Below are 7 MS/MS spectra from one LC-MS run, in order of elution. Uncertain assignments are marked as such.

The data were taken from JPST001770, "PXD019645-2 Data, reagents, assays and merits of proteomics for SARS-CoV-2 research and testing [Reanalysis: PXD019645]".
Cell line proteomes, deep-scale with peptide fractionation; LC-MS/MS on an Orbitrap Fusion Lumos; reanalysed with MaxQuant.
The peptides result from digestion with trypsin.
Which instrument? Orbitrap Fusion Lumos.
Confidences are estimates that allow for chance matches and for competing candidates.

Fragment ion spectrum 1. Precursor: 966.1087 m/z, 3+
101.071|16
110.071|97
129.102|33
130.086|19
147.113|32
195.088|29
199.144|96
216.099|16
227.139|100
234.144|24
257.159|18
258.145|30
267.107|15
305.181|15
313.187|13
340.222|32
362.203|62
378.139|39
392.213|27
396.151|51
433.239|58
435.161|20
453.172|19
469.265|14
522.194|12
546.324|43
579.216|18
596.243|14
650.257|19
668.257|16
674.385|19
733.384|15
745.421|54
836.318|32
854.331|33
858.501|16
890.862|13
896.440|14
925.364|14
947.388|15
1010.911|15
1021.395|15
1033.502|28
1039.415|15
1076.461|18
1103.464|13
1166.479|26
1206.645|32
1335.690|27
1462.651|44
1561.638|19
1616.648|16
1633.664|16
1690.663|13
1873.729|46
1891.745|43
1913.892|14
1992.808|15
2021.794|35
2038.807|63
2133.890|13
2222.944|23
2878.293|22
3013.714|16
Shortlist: {"EEHGSGAADANQAEGHESNFIAQLASQK": 0.99}
Modified residues: none
Observed mass: 2895.304 Da
Fragment matches:
101.071|16 (immonium Q)
110.071|97 (immonium H)
129.102|33 (y1-H2O)
130.086|19 (y1-NH3)
147.113|32 (y1)
195.088|29 (internal HG)
199.144|96 (unknown)
216.099|16 (internal SQ)
227.139|100 (unknown)
234.144|24 (unknown)
257.159|18 (y2-H2O)
258.145|30 (y2-NH3)
267.107|15 (internal EH)
305.181|15 (unknown)
313.187|13 (internal IAQ)
340.222|32 (unknown)
362.203|62 (y3)
378.139|39 (b3-H2O)
392.213|27 (unknown)
396.151|51 (b3)
433.239|58 (y4)
435.161|20 (b4-H2O)
453.172|19 (b4)
469.265|14 (unknown)
522.194|12 (b5-H2O)
546.324|43 (y5)
579.216|18 (b6-H2O)
596.243|14 (unknown)
650.257|19 (b7-H2O)
668.257|16 (b7)
674.385|19 (y6)
733.384|15 (unknown)
745.421|54 (y7)
836.318|32 (b9-H2O)
854.331|33 (b9)
858.501|16 (y8)
890.862|13 (unknown)
896.440|14 (unknown)
925.364|14 (b10)
947.388|15 (unknown)
1010.911|15 (b20-H2O++)
1021.395|15 (b11-H2O)
1033.502|28 (unknown)
1039.415|15 (b11)
1076.461|18 (b21++)
1103.464|13 (b22-NH3++)
1166.479|26 (unknown)
1206.645|32 (y11)
1335.690|27 (y12)
1462.651|44 (unknown)
1561.638|19 (b16)
1616.648|16 (unknown)
1633.664|16 (unknown)
1690.663|13 (b17)
1873.729|46 (b19-H2O)
1891.745|43 (b19)
1913.892|14 (unknown)
1992.808|15 (unknown)
2021.794|35 (b20-NH3)
2038.807|63 (b20)
2133.890|13 (b21-H2O)
2222.944|23 (b22)
2878.293|22 (unknown)
3013.714|16 (unknown)

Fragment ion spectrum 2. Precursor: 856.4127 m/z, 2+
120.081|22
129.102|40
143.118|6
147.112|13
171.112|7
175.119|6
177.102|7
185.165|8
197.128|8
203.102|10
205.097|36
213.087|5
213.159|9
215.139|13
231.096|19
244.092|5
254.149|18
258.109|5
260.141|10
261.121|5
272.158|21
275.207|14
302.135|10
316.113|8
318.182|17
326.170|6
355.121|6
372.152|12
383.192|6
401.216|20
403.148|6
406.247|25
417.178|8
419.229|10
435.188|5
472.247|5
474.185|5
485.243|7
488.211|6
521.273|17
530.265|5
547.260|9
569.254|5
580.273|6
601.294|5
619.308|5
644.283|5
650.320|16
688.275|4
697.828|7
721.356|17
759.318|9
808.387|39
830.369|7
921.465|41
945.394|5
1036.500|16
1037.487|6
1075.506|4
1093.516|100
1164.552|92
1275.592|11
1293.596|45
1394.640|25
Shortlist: {"FGLTEAGDLSAEDMKK": 0.99}
Modified residues: none
Observed mass: 1710.811 Da
Fragment matches:
120.081|22 (immonium F)
129.102|40 (y1-H2O)
143.118|6 (internal GL-CO)
147.112|13 (y1)
171.112|7 (internal GL)
175.119|6 (unknown)
177.102|7 (a2)
185.165|8 (unknown)
197.128|8 (internal LT-H2O)
203.102|10 (internal TE-CO)
205.097|36 (b2)
213.087|5 (internal TE-H2O)
213.159|9 (unknown)
215.139|13 (internal LT)
231.096|19 (internal TE)
244.092|5 (internal AGD)
254.149|18 (internal GLT-H2O)
258.109|5 (internal EAG)
260.141|10 (internal MK)
261.121|5 (unknown)
272.158|21 (internal GLT)
275.207|14 (y2)
302.135|10 (internal TEA)
316.113|8 (internal AED)
318.182|17 (b3)
326.170|6 (unknown)
355.121|6 (unknown)
372.152|12 (unknown)
383.192|6 (unknown)
401.216|20 (b4-H2O)
403.148|6 (internal SAED)
406.247|25 (y3)
417.178|8 (unknown)
419.229|10 (b4)
435.188|5 (unknown)
472.247|5 (unknown)
474.185|5 (unknown)
485.243|7 (unknown)
488.211|6 (unknown)
521.273|17 (y4)
530.265|5 (b5-H2O)
547.260|9 (y10++)
569.254|5 (unknown)
580.273|6 (unknown)
601.294|5 (b6-H2O)
619.308|5 (b6)
644.283|5 (unknown)
650.320|16 (y5)
688.275|4 (unknown)
697.828|7 (y13++)
721.356|17 (y6)
759.318|9 (unknown)
808.387|39 (y7)
830.369|7 (unknown)
921.465|41 (y8)
945.394|5 (unknown)
1036.500|16 (y9)
1037.487|6 (unknown)
1075.506|4 (y10-H2O)
1093.516|100 (y10)
1164.552|92 (y11)
1275.592|11 (y12-H2O)
1293.596|45 (y12)
1394.640|25 (y13)

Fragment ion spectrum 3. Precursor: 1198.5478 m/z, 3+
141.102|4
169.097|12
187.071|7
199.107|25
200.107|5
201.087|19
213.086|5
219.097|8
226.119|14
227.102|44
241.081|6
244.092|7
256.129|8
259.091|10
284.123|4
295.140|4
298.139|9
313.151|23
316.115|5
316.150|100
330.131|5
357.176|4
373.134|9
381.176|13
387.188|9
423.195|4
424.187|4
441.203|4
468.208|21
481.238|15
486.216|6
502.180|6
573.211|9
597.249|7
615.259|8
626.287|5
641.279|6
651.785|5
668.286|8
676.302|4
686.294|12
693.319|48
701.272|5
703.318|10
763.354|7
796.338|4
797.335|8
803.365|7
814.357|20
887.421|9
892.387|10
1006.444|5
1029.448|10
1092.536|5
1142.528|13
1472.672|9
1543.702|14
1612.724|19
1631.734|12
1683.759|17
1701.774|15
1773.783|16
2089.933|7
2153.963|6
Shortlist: {"LGGEEEAQPQSPAPDPPC(cam)SALHEHLC(cam)LGASAAPEA": 0.90}
Modified residues: carbamidomethylation on C18 and carbamidomethylation on C26
Observed mass: 3592.622 Da
Fragment matches:
141.102|4 (unknown)
169.097|12 (unknown)
187.071|7 (unknown)
199.107|25 (unknown)
200.107|5 (unknown)
201.087|19 (y2-H2O)
213.086|5 (unknown)
219.097|8 (y2)
226.119|14 (unknown)
227.102|44 (unknown)
241.081|6 (unknown)
244.092|7 (internal GGE)
256.129|8 (internal SPA)
259.091|10 (unknown)
284.123|4 (internal APD)
295.140|4 (internal PQS-H2O)
298.139|9 (y3-H2O)
313.151|23 (internal PQS)
316.115|5 (internal GEE)
316.150|100 (y3)
330.131|5 (internal EEA)
357.176|4 (b4)
373.134|9 (internal GGEE)
381.176|13 (internal PAPD)
387.188|9 (y4)
423.195|4 (unknown)
424.187|4 (unknown)
441.203|4 (unknown)
468.208|21 (b5-H2O)
481.238|15 (internal PQSPA)
486.216|6 (b5)
502.180|6 (unknown)
573.211|9 (unknown)
597.249|7 (b6-H2O)
615.259|8 (b6)
626.287|5 (unknown)
641.279|6 (unknown)
651.785|5 (unknown)
668.286|8 (b7-H2O)
676.302|4 (unknown)
686.294|12 (b7)
693.319|48 (unknown)
701.272|5 (unknown)
703.318|10 (unknown)
763.354|7 (unknown)
796.338|4 (b8-H2O)
797.335|8 (b8-NH3)
803.365|7 (unknown)
814.357|20 (b8)
887.421|9 (unknown)
892.387|10 (unknown)
1006.444|5 (unknown)
1029.448|10 (unknown)
1092.536|5 (unknown)
1142.528|13 (unknown)
1472.672|9 (unknown)
1543.702|14 (unknown)
1612.724|19 (unknown)
1631.734|12 (unknown)
1683.759|17 (y32++)
1701.774|15 (unknown)
1773.783|16 (unknown)
2089.933|7 (unknown)
2153.963|6 (unknown)

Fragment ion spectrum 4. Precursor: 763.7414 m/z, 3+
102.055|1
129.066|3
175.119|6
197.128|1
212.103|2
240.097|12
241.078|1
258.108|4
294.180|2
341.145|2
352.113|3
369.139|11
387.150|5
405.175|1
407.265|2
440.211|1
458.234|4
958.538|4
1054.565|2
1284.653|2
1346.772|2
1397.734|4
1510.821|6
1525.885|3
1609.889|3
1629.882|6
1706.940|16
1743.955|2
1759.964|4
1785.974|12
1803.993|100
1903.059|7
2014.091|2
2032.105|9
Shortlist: {"EQEVPPVIITETPLREPADR": 0.99}
Modified residues: none
Observed mass: 2288.202 Da
Fragment matches:
102.055|1 (a1)
129.066|3 (unknown)
175.119|6 (y1)
197.128|1 (internal VP)
212.103|2 (unknown)
240.097|12 (b2-H2O)
241.078|1 (unknown)
258.108|4 (b2)
294.180|2 (internal VPP)
341.145|2 (unknown)
352.113|3 (unknown)
369.139|11 (b3-H2O)
387.150|5 (b3)
405.175|1 (unknown)
407.265|2 (internal PPVI)
440.211|1 (unknown)
458.234|4 (y4)
958.538|4 (unknown)
1054.565|2 (y9)
1284.653|2 (y11)
1346.772|2 (unknown)
1397.734|4 (y12)
1510.821|6 (y13)
1525.885|3 (unknown)
1609.889|3 (y14)
1629.882|6 (unknown)
1706.940|16 (y15)
1743.955|2 (unknown)
1759.964|4 (unknown)
1785.974|12 (y16-H2O)
1803.993|100 (y16)
1903.059|7 (y17)
2014.091|2 (y18-H2O)
2032.105|9 (y18)

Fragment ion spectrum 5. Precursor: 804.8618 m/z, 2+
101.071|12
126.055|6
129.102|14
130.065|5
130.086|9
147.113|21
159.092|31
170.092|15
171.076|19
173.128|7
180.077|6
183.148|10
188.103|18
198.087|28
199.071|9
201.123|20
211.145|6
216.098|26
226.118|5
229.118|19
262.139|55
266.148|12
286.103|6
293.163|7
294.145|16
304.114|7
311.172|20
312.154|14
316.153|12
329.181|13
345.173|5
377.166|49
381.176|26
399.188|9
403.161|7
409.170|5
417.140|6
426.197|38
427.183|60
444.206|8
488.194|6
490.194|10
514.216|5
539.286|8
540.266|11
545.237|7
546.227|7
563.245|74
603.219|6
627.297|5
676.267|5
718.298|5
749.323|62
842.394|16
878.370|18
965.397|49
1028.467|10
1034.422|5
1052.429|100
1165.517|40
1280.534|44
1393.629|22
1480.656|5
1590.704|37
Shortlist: {"QSLDLSSEWWDDK": 0.50, "QSLDISSEWWDDK": 0.50}
The I/L forms fit the peaks equally well.
Observed mass: 1607.709 Da
Fragment matches (top candidate):
101.071|12 (a1)
126.055|6 (unknown)
129.102|14 (y1-H2O)
130.065|5 (unknown)
130.086|9 (y1-NH3)
147.113|21 (y1)
159.092|31 (immonium W)
170.092|15 (unknown)
171.076|19 (unknown)
173.128|7 (internal SL-CO)
180.077|6 (unknown)
183.148|10 (unknown)
188.103|18 (a2)
198.087|28 (b2-H2O)
199.071|9 (b2-NH3)
201.123|20 (internal SL)
211.145|6 (unknown)
216.098|26 (b2)
226.118|5 (unknown)
229.118|19 (internal LD)
262.139|55 (y2)
266.148|12 (unknown)
286.103|6 (internal SSE-H2O)
293.163|7 (unknown)
294.145|16 (unknown)
304.114|7 (internal SSE)
311.172|20 (b3-H2O)
312.154|14 (b3-NH3)
316.153|12 (unknown)
329.181|13 (b3)
345.173|5 (unknown)
377.166|49 (y3)
381.176|26 (unknown)
399.188|9 (unknown)
403.161|7 (internal SEW)
409.170|5 (unknown)
417.140|6 (internal WDD)
426.197|38 (b4-H2O)
427.183|60 (b4-NH3)
444.206|8 (b4)
488.194|6 (internal WWD)
490.194|10 (internal SSEW)
514.216|5 (unknown)
539.286|8 (b5-H2O)
540.266|11 (b5-NH3)
545.237|7 (y4-H2O)
546.227|7 (unknown)
563.245|74 (y4)
603.219|6 (internal WWDD)
627.297|5 (b6-NH3)
676.267|5 (unknown)
718.298|5 (unknown)
749.323|62 (y5)
842.394|16 (b8-H2O)
878.370|18 (y6)
965.397|49 (y7)
1028.467|10 (b9-H2O)
1034.422|5 (y8-H2O)
1052.429|100 (y8)
1165.517|40 (y9)
1280.534|44 (y10)
1393.629|22 (y11)
1480.656|5 (y12)
1590.704|37 (unknown)

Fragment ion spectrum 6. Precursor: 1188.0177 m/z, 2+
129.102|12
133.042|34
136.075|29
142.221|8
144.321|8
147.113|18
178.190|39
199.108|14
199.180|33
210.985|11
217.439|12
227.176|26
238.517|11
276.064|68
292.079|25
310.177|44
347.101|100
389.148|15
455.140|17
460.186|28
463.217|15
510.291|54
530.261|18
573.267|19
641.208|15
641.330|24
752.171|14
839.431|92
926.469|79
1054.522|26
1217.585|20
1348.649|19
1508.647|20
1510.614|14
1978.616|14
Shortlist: {"LLC(cam)DAYMC(cam)MYQSPTMSLYK": 0.99}
Modified residues: carbamidomethylation on C3 and carbamidomethylation on C8
Observed mass: 2374.021 Da
Fragment matches:
129.102|12 (y1-H2O)
133.042|34 (immonium C(cam))
136.075|29 (immonium Y)
142.221|8 (unknown)
144.321|8 (unknown)
147.113|18 (y1)
178.190|39 (unknown)
199.108|14 (internal PT)
199.180|33 (a2)
210.985|11 (unknown)
217.439|12 (unknown)
227.176|26 (b2)
238.517|11 (unknown)
276.064|68 (internal C(cam)D)
292.079|25 (internal MC(cam))
310.177|44 (y2)
347.101|100 (internal C(cam)DA)
389.148|15 (internal LC(cam)D)
455.140|17 (internal YMC(cam))
460.186|28 (internal LC(cam)DA)
463.217|15 (unknown)
510.291|54 (y4)
530.261|18 (internal PTMSL)
573.267|19 (b5)
641.208|15 (unknown)
641.330|24 (y5)
752.171|14 (unknown)
839.431|92 (y7)
926.469|79 (y8)
1054.522|26 (y9)
1217.585|20 (y10)
1348.649|19 (y11)
1508.647|20 (y12)
1510.614|14 (unknown)
1978.616|14 (unknown)

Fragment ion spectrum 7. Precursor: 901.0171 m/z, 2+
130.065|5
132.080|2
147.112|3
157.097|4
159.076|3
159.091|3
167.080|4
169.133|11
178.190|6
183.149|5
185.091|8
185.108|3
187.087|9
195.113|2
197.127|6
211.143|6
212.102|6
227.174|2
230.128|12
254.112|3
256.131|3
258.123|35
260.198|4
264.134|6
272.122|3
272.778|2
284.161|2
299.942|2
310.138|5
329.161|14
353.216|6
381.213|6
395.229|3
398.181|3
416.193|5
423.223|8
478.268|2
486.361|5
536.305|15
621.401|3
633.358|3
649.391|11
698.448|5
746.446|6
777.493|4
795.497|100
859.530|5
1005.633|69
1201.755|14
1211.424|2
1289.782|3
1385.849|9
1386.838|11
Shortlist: {"AWASPSPVPLPPDLLLK": 0.99}
Modified residues: none
Observed mass: 1800.020 Da
Fragment matches:
130.065|5 (unknown)
132.080|2 (unknown)
147.112|3 (y1)
157.097|4 (internal SP-CO)
159.076|3 (internal AS)
159.091|3 (immonium W)
167.080|4 (internal SP-H2O)
169.133|11 (internal PV-CO)
178.190|6 (unknown)
183.149|5 (internal PL-CO)
185.091|8 (internal SP)
185.108|3 (unknown)
187.087|9 (unknown)
195.113|2 (internal PP)
197.127|6 (internal PV)
211.143|6 (internal PL)
212.102|6 (unknown)
227.174|2 (internal LL)
230.128|12 (a2)
254.112|3 (internal SPS-H2O)
256.131|3 (internal ASP)
258.123|35 (b2)
260.198|4 (y2)
264.134|6 (unknown)
272.122|3 (internal SPS)
272.778|2 (unknown)
284.161|2 (internal SPV)
299.942|2 (unknown)
310.138|5 (internal PPD)
329.161|14 (b3)
353.216|6 (unknown)
381.213|6 (internal PSPV)
395.229|3 (unknown)
398.181|3 (b4-H2O)
416.193|5 (b4)
423.223|8 (internal LPPD)
478.268|2 (internal PSPVP)
486.361|5 (y4)
536.305|15 (internal PPDLL)
621.401|3 (unknown)
633.358|3 (internal PLPPDL)
649.391|11 (internal PPDLLL)
698.448|5 (y6)
746.446|6 (unknown)
777.493|4 (y7-H2O)
795.497|100 (y7)
859.530|5 (unknown)
1005.633|69 (y9)
1201.755|14 (y11)
1211.424|2 (unknown)
1289.782|3 (unknown)
1385.849|9 (y13)
1386.838|11 (unknown)